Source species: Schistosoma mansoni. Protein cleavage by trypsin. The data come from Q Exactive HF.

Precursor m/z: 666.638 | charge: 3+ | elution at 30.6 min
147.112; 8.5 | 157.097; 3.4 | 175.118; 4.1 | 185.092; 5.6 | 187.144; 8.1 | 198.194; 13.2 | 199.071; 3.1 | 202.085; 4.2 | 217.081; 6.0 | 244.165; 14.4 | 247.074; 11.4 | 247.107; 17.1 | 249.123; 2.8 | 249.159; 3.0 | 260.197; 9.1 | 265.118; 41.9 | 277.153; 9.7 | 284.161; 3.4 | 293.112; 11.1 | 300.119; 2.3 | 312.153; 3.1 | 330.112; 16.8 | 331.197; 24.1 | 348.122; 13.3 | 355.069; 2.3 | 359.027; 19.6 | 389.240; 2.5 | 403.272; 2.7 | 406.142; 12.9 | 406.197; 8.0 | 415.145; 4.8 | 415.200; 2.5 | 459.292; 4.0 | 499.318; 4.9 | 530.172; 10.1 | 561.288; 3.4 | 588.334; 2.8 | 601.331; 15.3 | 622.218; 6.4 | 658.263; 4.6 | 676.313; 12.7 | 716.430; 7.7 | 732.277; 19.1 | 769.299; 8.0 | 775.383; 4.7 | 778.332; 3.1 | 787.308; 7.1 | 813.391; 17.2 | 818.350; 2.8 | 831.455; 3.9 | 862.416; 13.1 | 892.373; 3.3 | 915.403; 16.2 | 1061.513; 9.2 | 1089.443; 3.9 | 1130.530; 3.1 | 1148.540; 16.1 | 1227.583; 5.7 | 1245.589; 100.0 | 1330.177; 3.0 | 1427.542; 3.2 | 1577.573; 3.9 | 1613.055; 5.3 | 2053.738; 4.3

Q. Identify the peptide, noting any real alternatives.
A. EYMDTIPSDDDKEKPSK 0.99

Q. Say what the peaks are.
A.
- y1, 147.11
- y3-H2O++, 157.10
- internal PS, 185.09
- internal DT-H2O, 199.07
- internal DT, 217.08
- internal MD, 247.07
- a2, 265.12
- b2, 293.11
- internal PSD, 300.12
- internal MDT-H2O, 330.11
- y3, 331.20
- internal MDT, 348.12
- b3-H2O, 406.14
- internal PSDD, 415.15
- y4, 459.29
- internal PSDDD, 530.17
- y5, 588.33
- b5-H2O, 622.22
- internal PSDDDK, 658.26
- y6, 716.43
- y7, 831.46
- y9, 1061.51
- y10-H2O, 1130.53
- y10, 1148.54
- y11-H2O, 1227.58
- y11, 1245.59

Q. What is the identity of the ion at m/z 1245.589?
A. m/z 1245.589 is due to y11, that is, the last 11 residues (PSDDDKEKPSK), charge 1+.

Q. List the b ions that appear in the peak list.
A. b2.